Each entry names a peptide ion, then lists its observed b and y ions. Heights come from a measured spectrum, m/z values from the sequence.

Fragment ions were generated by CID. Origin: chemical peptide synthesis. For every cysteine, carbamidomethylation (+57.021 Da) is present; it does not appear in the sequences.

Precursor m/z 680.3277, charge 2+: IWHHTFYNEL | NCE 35
    261.145|2.0 "y2"
    300.171|4.0 "b2"
    375.187|3.0 "y3"
    437.230|5.0 "b3"
    493.238|2.0 "b7(2+)"
    530.746|2.0 "y8(2+)"
    538.251|5.0 "y4"
    550.259|13.0 "b8(2+)"
    574.288|4.0 "b4"
    614.780|100.0 "b9(2+)"
    623.786|8.0 "y9(2+)"
    786.367|2.0 "y6"
    822.405|12.0 "b6"
    923.426|3.0 "y7"
    985.468|13.0 "b7"
    1060.485|10.0 "y8"
    1099.511|9.0 "b8"
    1228.553|1.0 "b9"

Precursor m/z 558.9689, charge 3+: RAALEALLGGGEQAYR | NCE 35
    175.119|6.0 "y1"
    306.677|2.0 "b6(2+)"
    333.664|1.0 "y5(2+)"
    338.182|42.0 "y2"
    362.175|2.0 "y6(2+)"
    363.219|25.0 "b7(2+)"
    390.685|9.0 "y7(2+)"
    409.219|13.0 "y3"
    412.267|2.0 "b4"
    419.196|18.0 "y8(2+)"
    419.761|95.0 "b8(2+)"
    448.272|66.0 "b9(2+)"
    475.738|23.0 "y9(2+)"
    476.782|22.0 "b10(2+)"
    505.293|12.0 "b11(2+)"
    532.280|2.0 "y10(2+)"
    537.278|15.0 "y4"
    541.309|4.0 "b5"
    569.814|9.0 "b12(2+)"
    612.346|16.0 "b6"
    633.844|23.0 "b13(2+)"
    666.321|10.0 "y5"
    669.362|100.0 "b14(2+)"
    723.342|22.0 "y6"
    724.381|8.0 "y14(2+)"
    725.430|51.0 "b7"
    750.894|53.0 "b15(2+)"
    780.363|37.0 "y7"
    837.385|72.0 "y8"
    838.515|46.0 "b8"
    895.536|6.0 "b9"
    950.469|5.0 "y9"
    952.557|2.0 "b10"
    1009.579|1.0 "b11"

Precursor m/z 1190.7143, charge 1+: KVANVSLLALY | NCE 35
    512.319|5.0 "b5"
    599.351|2.0 "b6"
    679.403|2.0 "y6"
    712.435|9.0 "b7"
    825.519|27.0 "b8"
    896.556|41.0 "b9"
    1009.640|100.0 "b10"

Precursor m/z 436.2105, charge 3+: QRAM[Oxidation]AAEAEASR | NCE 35
    175.119|7.0 "y1"
    231.619|2.0 "y4(2+)"
    252.123|4.0 "b4(2+)"
    262.151|21.0 "y2"
    267.138|22.0 "y5(2+)"
    285.167|4.0 "b2"
    287.642|32.0 "b5(2+)"
    323.160|100.0 "b6(2+)"
    331.659|9.0 "y6(2+)"
    333.188|51.0 "y3"
    356.204|8.0 "b3"
    367.177|17.0 "y7(2+)"
    387.682|71.0 "b7(2+)"
    402.696|60.0 "y8(2+)"
    423.200|75.0 "b8(2+)"
    462.231|69.0 "y4"
    476.214|2.0 "y9(2+)"
    487.722|63.0 "b9(2+)"
    503.239|6.0 "b4"
    511.732|7.0 "y10(2+)"
    523.240|23.0 "b10(2+)"
    533.268|79.0 "y5"
    566.756|8.0 "b11(2+)"
    574.277|17.0 "b5"
    589.783|9.0 "y11(2+)"
    645.314|24.0 "b6"
    662.310|73.0 "y6"
    733.348|3.0 "y7"
    774.356|12.0 "b7"
    845.393|3.0 "b8"

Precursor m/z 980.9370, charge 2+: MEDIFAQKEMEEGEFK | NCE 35
    294.181|12.0 "y2"
    376.117|26.0 "b3"
    423.224|2.0 "y3"
    480.245|26.0 "y4"
    489.201|8.0 "b4"
    546.755|2.0 "b9(2+)"
    563.758|2.0 "y9(2+)"
    609.288|30.0 "y5"
    627.787|2.0 "y10(2+)"
    636.270|7.0 "b5"
    663.306|8.0 "y11(2+)"
    707.307|13.0 "b6"
    736.840|34.0 "y12(2+)"
    738.330|25.0 "y6"
    741.318|2.0 "b12(2+)"
    769.829|3.0 "b13(2+)"
    793.382|86.0 "y13(2+)"
    834.350|8.0 "b14(2+)"
    835.365|20.0 "b7"
    850.895|74.0 "y14(2+)"
    869.371|47.0 "y7"
    907.884|4.0 "b15(2+)"
    915.417|10.0 "y15(2+)"
    963.460|32.0 "b8"
    998.414|62.0 "y8"
    1092.503|26.0 "b9"
    1126.509|89.0 "y9"
    1223.543|18.0 "b10"
    1254.567|50.0 "y10"
    1325.604|100.0 "y11"
    1352.586|32.0 "b11"
    1472.673|78.0 "y12"
    1481.629|20.0 "b12"
    1538.650|7.0 "b13"
    1585.757|2.0 "y13"
    1667.693|32.0 "b14"
    1700.784|5.0 "y14"
    1814.761|7.0 "b15"

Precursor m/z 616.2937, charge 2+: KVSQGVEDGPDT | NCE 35
    228.171|7.0 "b2"
    315.203|8.0 "b3"
    332.145|14.0 "y3"
    389.167|21.0 "y4"
    443.261|13.0 "b4"
    450.725|1.0 "b9(2+)"
    499.251|4.0 "b10(2+)"
    500.283|6.0 "b5"
    504.194|29.0 "y5"
    556.765|65.0 "b11(2+)"
    599.351|100.0 "b6"
    633.236|54.0 "y6"
    728.394|48.0 "b7"
    732.305|5.0 "y7"
    789.326|19.0 "y8"
    843.421|33.0 "b8"
    900.442|25.0 "b9"
    917.385|11.0 "y9"
    1004.417|22.0 "y10"
    1103.485|1.0 "y11"
    1112.522|4.0 "b11"

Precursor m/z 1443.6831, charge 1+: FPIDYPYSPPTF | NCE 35
    461.239|68.0 "y4"
    473.239|3.0 "b4"
    548.271|10.0 "y5"
    636.303|12.0 "b5"
    733.356|3.0 "b6"
    808.388|76.0 "y7"
    896.419|17.0 "b7"
    971.451|27.0 "y8"
    983.451|100.0 "b8"
    1080.504|11.0 "b9"
    1086.478|2.0 "y9"
    1177.556|1.0 "b10"
    1278.604|14.0 "b11"
    1296.615|3.0 "y11"

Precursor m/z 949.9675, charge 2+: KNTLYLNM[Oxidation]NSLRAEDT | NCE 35
    457.277|3.2 "b4"
    591.273|8.1 "y5"
    620.340|3.2 "b5"
    704.357|3.2 "y6"
    733.424|16.1 "b6"
    768.404|6.5 "b13(2+)"
    791.389|4.8 "y7"
    832.925|27.4 "b14(2+)"
    847.467|3.2 "b7"
    885.920|1.6 "y15(2+)"
    890.438|100.0 "b15(2+)"
    905.432|8.1 "y8"
    1052.468|4.8 "y9"
    1108.546|1.6 "b9"
    1166.511|14.5 "y10"
    1195.578|1.6 "b10"
    1279.595|16.1 "y11"
    1308.662|3.2 "b11"
    1442.658|14.5 "y12"
    1555.742|3.2 "y13"
    1656.790|3.2 "y14"
    1770.833|1.6 "y15"

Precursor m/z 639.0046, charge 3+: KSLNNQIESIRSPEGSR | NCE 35
    319.172|5.0 "y3"
    451.246|2.0 "y8(2+)"
    494.762|11.0 "y9(2+)"
    545.268|3.0 "y5"
    557.304|1.0 "b5"
    559.283|6.0 "y10(2+)"
    615.826|6.0 "y11(2+)"
    632.300|3.0 "y6"
    679.855|3.0 "y12(2+)"
    685.363|2.0 "b6"
    685.873|1.0 "b12(2+)"
    736.876|13.0 "y13(2+)"
    793.898|23.0 "y14(2+)"
    798.921|10.0 "b14(2+)"
    827.431|1.0 "b15(2+)"
    850.440|35.0 "y15(2+)"
    870.947|3.0 "b16(2+)"
    893.956|100.0 "y16(2+)"
    927.489|3.0 "b8"

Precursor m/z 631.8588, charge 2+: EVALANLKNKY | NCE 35
    229.118|12.5 "b2"
    300.155|37.5 "b3"
    310.176|25.0 "y2"
    413.239|20.8 "b4"
    424.219|29.2 "y3"
    425.743|16.7 "y7(2+)"
    477.274|4.2 "b9(2+)"
    482.285|25.0 "y8(2+)"
    484.277|29.2 "b5"
    517.803|100.0 "y9(2+)"
    541.322|75.0 "b10(2+)"
    552.314|29.2 "y4"
    567.338|20.8 "y10(2+)"
    598.320|37.5 "b6"
    665.398|20.8 "y5"
    711.404|16.7 "b7"
    779.441|54.2 "y6"
    839.499|8.3 "b8"
    850.478|83.3 "y7"
    953.541|29.2 "b9"
    963.562|29.2 "y8"
    1034.599|33.3 "y9"
    1081.636|12.5 "b10"